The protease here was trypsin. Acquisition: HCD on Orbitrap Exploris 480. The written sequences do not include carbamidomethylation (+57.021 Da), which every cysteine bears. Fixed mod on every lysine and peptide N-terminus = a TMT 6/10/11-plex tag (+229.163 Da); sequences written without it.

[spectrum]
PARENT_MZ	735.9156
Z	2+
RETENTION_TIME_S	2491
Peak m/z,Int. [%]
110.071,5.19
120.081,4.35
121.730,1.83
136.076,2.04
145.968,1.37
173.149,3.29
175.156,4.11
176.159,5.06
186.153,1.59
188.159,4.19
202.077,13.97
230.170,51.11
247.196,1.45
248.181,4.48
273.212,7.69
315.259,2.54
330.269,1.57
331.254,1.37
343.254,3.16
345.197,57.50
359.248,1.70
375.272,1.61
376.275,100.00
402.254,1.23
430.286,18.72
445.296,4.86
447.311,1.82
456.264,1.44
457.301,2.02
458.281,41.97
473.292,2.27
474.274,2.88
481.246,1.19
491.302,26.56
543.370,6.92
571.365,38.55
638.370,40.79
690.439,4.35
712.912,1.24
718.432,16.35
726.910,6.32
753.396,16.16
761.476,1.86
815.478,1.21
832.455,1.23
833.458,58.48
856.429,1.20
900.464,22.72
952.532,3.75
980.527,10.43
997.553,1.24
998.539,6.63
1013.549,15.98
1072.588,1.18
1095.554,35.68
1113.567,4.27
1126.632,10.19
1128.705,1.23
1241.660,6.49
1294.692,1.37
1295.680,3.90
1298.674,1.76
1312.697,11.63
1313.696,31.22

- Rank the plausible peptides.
  DILFDFN(+0.98)K - near certain, 99%

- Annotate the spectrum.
  376.28 y_1, 833.46 b_5, 345.20 b_1, 230.17 cleaved tag, 458.28 b_2, 638.37 y_3, 571.37 b_3, 1095.55 b_7, 491.30 y_2, 900.46 y_5, 430.29 a_2, 718.43 b_4, 753.40 y_4, 1013.55 y_6, 980.53 b_6, 1126.63 y_7, 543.37 a_3, 726.91 parent-H2O 2+, 120.08 Imm-F, 690.44 a_4, 952.53 a_6, 474.27 y_2-NH3, 473.29 y_2-H2O, 359.25 y_1-NH3

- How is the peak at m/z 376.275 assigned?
  m/z 376.275 is identified as y_1, representing the last residue (K), charge 1+.

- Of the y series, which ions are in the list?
  y1, y2, y3, y4, y5, y6 and y7.